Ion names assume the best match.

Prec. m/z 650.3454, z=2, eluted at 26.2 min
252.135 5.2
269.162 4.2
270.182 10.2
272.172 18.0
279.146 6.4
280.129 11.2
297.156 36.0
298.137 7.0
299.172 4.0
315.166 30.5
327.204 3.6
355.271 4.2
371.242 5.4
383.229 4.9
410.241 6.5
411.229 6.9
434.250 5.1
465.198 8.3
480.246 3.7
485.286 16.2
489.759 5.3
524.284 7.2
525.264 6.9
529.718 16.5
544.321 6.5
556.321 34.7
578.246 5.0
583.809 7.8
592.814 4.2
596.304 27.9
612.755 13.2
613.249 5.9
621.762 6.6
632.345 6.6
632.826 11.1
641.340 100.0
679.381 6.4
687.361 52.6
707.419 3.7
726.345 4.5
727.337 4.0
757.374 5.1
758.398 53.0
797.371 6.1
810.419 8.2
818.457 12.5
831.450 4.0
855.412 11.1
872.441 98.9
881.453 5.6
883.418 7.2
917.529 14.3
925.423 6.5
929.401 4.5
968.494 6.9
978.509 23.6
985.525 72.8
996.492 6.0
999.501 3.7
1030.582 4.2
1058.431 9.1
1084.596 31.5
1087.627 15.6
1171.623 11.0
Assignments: y2 +RP (272.172) | y3 +V (371.242) | y4 +N (485.286) | y5 +A (556.321) | y6 +M (687.361) | y7 +A (758.398) | y8 +N (872.441) | y9 +L (985.525) | y10 +V (1084.596) | y11 +S (1171.623) | b3 +QSV (315.166) | b11++ (592.814) | y8-NH3 (855.412) | y9-NH3 (968.494) | b3-H2O (297.156) | b3-NH3 (298.137) | b4-H2O (410.241) | b4-NH3 (411.229) | b5-H2O (524.284) | b5-NH3 (525.264) | b6-NH3 (596.304) | b11-H2O++ (583.809) | precursor-H2O++ (641.340) | int(LNA) (299.172) | int(VLN) (327.204)
Peptide: QSVLNAMANVRP [99%]
Mods: none | Intensity explained: 69% | From protein: tRNA-cytidine(32) 2-sulfurtransferase (ttcA, Q1CZQ8) | Taxon: Myxococcus xanthus | Neutral mass: 1298.676 Da | Cleavage: one end was not made by the enzyme | Order not shown by the fragments: none

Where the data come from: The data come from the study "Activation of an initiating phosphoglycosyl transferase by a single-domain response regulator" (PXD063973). The sample under study is from Myxococcus xanthus DK 1622. Experimental condition: strain: DK1622 background; material: cells. Protease: trypsin. Fragment spectra were generated by HCD and measured on Orbitrap Exploris 480.